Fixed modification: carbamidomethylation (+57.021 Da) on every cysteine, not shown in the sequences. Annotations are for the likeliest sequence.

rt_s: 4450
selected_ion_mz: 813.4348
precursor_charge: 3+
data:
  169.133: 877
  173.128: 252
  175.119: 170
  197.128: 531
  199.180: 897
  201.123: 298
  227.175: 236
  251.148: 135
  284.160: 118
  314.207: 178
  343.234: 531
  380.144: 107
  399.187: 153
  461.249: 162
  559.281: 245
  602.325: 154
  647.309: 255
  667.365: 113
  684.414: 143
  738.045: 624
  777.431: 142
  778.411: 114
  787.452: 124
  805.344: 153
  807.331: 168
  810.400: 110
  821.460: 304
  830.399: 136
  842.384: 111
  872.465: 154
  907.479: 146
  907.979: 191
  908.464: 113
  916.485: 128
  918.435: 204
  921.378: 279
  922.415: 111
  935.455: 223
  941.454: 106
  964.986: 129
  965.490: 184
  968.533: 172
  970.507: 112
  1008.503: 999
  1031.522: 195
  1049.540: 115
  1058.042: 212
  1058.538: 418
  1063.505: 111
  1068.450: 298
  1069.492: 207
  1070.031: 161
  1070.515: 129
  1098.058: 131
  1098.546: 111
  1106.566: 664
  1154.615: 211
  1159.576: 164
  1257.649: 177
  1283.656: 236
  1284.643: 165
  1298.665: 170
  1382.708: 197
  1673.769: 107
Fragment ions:
343.234: y3 +PVK
684.414: y6 +NNL
821.460: y7 +H
968.533: y8 +F
1154.615: y9 +W
1283.656: y10 +E
1382.708: y11 +V
907.479: y15^2+
964.986: y16^2+ +D
1008.503: y17^2+ +S
1058.042: y18^2+ +V
1106.566: y19^2+ +P
738.045: y19^3+
227.175: b2 +LI
1049.540: y18-NH3^2+
1098.058: y19-NH3^2+
199.180: a2
284.160: PVS internal
399.187: PVSD internal
907.979: y15^2+ isotope
965.490: y16^2+ isotope
1058.538: y18^2+ isotope
Likeliest peptide: LIPVSDATMKVEWFHNNLPVK - 99%
Molecular formula: C113H176N28O30S | Calculated monoisotopic mass: 2437.2828 Da | Mass error: -0.1 ppm | Matched intensity: 47% | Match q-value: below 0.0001 | Residues the ladder does not order: A7-K10, N16-L18, P19-K21

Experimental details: Source organism: Nasonia vitripennis. Digestion of the proteins employed trypsin. Instrument of acquisition: Q Exactive HF.